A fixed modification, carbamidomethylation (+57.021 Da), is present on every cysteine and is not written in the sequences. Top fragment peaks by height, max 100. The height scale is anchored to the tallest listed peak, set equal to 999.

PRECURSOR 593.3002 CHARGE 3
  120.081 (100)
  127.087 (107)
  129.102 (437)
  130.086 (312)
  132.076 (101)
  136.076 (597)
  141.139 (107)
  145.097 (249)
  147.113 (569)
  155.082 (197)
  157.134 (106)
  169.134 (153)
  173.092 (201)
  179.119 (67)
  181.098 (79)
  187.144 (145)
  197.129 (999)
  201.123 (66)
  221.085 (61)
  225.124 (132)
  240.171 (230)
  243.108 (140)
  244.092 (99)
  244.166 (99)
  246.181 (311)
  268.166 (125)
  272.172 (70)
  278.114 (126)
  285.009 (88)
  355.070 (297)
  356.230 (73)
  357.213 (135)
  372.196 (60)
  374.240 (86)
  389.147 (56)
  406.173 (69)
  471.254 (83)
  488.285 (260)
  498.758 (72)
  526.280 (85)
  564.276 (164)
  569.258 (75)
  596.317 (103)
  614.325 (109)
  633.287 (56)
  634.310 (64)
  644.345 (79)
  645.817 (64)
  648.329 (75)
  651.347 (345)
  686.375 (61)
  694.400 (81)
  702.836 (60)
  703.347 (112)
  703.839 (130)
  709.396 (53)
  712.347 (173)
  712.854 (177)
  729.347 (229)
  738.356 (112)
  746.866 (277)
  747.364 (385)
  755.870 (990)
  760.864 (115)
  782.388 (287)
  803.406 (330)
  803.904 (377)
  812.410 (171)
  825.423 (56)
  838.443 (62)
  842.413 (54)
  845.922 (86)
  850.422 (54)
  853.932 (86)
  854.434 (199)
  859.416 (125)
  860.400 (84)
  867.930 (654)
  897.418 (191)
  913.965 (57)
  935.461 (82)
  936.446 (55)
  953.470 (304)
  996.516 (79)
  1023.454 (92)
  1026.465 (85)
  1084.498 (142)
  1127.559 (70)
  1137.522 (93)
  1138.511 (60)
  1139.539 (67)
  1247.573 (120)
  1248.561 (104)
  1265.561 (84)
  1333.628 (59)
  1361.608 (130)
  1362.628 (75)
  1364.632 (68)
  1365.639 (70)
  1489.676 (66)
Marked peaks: 136.08 (imm. Y), 147.11 (y(1)), 129.10 (y(1)-H2O), 747.36 (y(12)²⁺ M+1), 803.90 (y(13)²⁺ M+1), 651.35 (y(5)), 803.41 (y(13)²⁺), 130.09 (y(1)-NH3), 246.18 (y(2)), 782.39 (y(6)), 746.87 (y(12)²⁺), 488.29 (y(4)), 145.10 (a(2)), 173.09 (b(2)), 155.08 (b(2)-H2O), 897.42 (y(7)), 712.85 (y(11)²⁺ M+1), 712.35 (y(11)²⁺), 564.28 (b(10)²⁺), 357.21 (y(3)-NH3), 703.84 (y(11)-NH3²⁺), 268.17 (b(3)-H2O), 738.36 (y(12)-NH3²⁺), 703.35 (y(11)-H2O²⁺), 853.93 (y(14)²⁺), 374.24 (y(3)), 1026.47 (y(8)), 471.25 (y(4)-NH3), 996.52 (b(9)), 648.33 (y(10)²⁺), 356.23 (y(3)-H2O), 498.76 (b(9)²⁺), 1127.56 (b(10)), 406.17 (internal-YNQ), 1139.54 (y(9)), 645.82 (b(11)²⁺), 634.31 (y(5)-NH3), 702.84 (b(12)²⁺)
Peptide matches:
1. ATLS[Dehydrated]QRLEDMYNQVK - 75%
2. AT[Dehydrated]LSQRLEDMYNQVK - 5%
3. other - 20%
Too few site-determining ions to place the modification firmly.
Observed mass: 1776.879 Da

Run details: This one is from Dicentrarchus labrax. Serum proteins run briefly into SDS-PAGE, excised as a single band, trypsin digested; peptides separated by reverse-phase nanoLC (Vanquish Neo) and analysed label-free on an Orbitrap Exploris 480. Proteolysis was carried out with trypsin. Spectra were acquired on Orbitrap Exploris 480.